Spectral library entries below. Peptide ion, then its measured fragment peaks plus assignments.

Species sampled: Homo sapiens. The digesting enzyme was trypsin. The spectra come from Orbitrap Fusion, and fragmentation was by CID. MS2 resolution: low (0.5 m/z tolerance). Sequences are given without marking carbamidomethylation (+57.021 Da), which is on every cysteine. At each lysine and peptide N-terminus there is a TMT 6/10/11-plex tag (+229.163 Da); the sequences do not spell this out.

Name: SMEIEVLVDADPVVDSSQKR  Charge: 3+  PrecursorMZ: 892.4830
(1495.2,7.7)
(1494.0,9.6)
(1432.7,11.2) b11 M+1
(1431.7,22.1) b11
(1258.9,6.3)
(1245.7,6.9) b9
(1244.8,6.3) y9
(1150.7,5.7)
(1147.7,11.9) y8
(1146.4,7.3)
(1141.3,13.1)
(1102.7,6.0) a8
(1099.0,6.5)
(1085.9,12.6)
(1071.2,9.1)
(1050.6,6.5)
(1050.0,7.6)
(1045.1,6.4)
(1035.7,7.7)
(1031.6,10.0) b7
(1026.7,6.4)
(1022.4,5.8)
(1021.5,8.3)
(1020.8,6.3)
(1006.5,5.8)
(1002.3,6.1)
(999.7,5.4) b17-H2O²⁺
(995.5,11.1)
(993.8,6.8) y16²⁺
(974.5,7.2)
(965.0,9.1) b16²⁺
(949.7,5.9) y6
(939.3,7.5)
(920.9,10.7)
(918.5,11.4) b6
(883.6,6.7)
(880.1,9.3)
(879.3,9.1) y14²⁺
(874.2,11.5)
(872.3,6.7)
(869.9,8.0)
(864.3,6.5)
(848.3,7.3)
(845.7,7.6)
(842.6,7.0)
(836.5,14.6)
(834.5,9.7) y5
(819.4,6.7) b5
(812.9,7.2)
(805.4,10.9) b13-H2O²⁺
(796.5,6.1)
(781.6,7.0)
(774.0,7.1)
(768.8,11.5)
(761.7,7.6)
(723.0,5.7)
(716.0,7.2) y11²⁺
(660.2,6.7)
(652.3,6.0)
(635.8,6.2)
(623.0,100.0) y9²⁺
(578.3,7.8)
(417.7,12.4) y5²⁺
(376.2,7.3)
Confidence: almost certain, 99%

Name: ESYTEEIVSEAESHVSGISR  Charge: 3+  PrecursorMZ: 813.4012
(1258.7,14.3) y12
(1180.6,10.6) b8
(1096.2,37.2)
(1085.5,16.1)
(1082.5,6.1) b7 M+1
(1081.5,26.3) b7
(1042.6,7.8) y10
(1024.0,7.0)
(1018.2,8.4)
(1004.3,15.3) b16²⁺
(994.9,7.5)
(983.1,14.9)
(982.2,72.1)
(973.1,6.0)
(971.4,11.5) y9
(968.6,18.4) b6
(960.6,20.0) b15²⁺
(943.4,5.8)
(940.2,10.7)
(903.6,8.4)
(902.2,7.2)
(882.9,7.6)
(876.0,11.2)
(875.2,100.0)
(874.3,9.8)
(854.5,7.5)
(853.6,6.3)
(842.5,14.5) y8 or b13²⁺
(840.3,6.8)
(839.4,9.2) b5
(801.4,21.6)
(800.3,8.2) y15²⁺
(798.7,5.9)
(797.1,6.9)
(796.1,12.2)
(795.3,6.3)
(793.3,10.9)
(786.9,14.4)
(785.3,6.5)
(781.6,10.3)
(779.8,7.6)
(773.5,6.2)
(772.5,8.7)
(755.5,8.4) y7
(749.7,9.9)
(731.1,7.0)
(706.8,6.8)
(693.6,9.1)
(690.2,16.6)
(670.6,8.1) y13-H2O²⁺
(654.7,6.6)
(630.4,6.3)
(618.4,15.5) y6
(596.3,6.5)
(591.2,14.8)
(541.3,15.0)
(522.0,11.2) y10²⁺
(519.4,6.2) y5
(489.3,7.4)
(476.1,21.9)
(432.2,8.2) y4
(411.2,6.6)
(376.2,9.0)
(363.0,7.5)
Confidence: almost certain, 99%

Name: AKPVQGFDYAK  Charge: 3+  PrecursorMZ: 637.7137
(1253.8,9.4) y9
(1041.6,7.6)
(1040.6,5.5) y7-NH3
(930.6,10.5) y6 M+1
(929.5,25.7) y6
(880.0,8.6)
(879.2,71.8)
(878.2,89.8)
(877.4,100.0)
(872.5,6.8) y5
(870.5,10.2)
(869.3,24.7)
(855.6,6.0)
(854.8,6.7) b4
(842.2,26.3)
(841.3,15.0)
(834.1,5.5)
(807.1,10.6)
(806.3,8.1) y10²⁺
(795.5,10.3)
(768.9,16.0) b10²⁺
(733.0,23.9) b9²⁺
(726.5,7.1) y4 M+1
(725.4,28.3) y4
(659.5,8.6)
(658.5,10.7) b2
(652.0,61.2)
(651.3,81.1) b8²⁺
(643.4,7.7)
(632.1,26.0) prec-H2O³⁺
(626.4,12.2)
(625.6,10.8)
(623.8,9.6)
(622.9,7.2)
(617.3,5.2)
(616.5,5.0)
(614.6,5.1)
(611.4,28.0) y3 M+1
(610.4,87.5) y3
(606.5,13.3)
(605.5,32.9)
(595.1,11.0)
(594.1,38.8) b7²⁺
(585.4,11.6)
(584.4,7.5)
(580.7,11.0)
(579.8,28.0)
(560.0,5.7)
(555.3,10.0)
(521.3,5.8)
(520.5,35.6) b6²⁺
(514.6,5.6)
(492.7,10.9)
(492.0,64.2) b5²⁺
(478.0,16.9)
(448.3,9.4) y2 M+1
(447.4,31.6) y2
(427.8,25.1) b4²⁺ or y5-H2O²⁺
(414.0,20.2)
(398.1,5.8)
(376.3,24.4) y1
(329.7,7.3) b2²⁺
(315.7,7.0)
(230.2,13.5)
Confidence: almost certain, 99%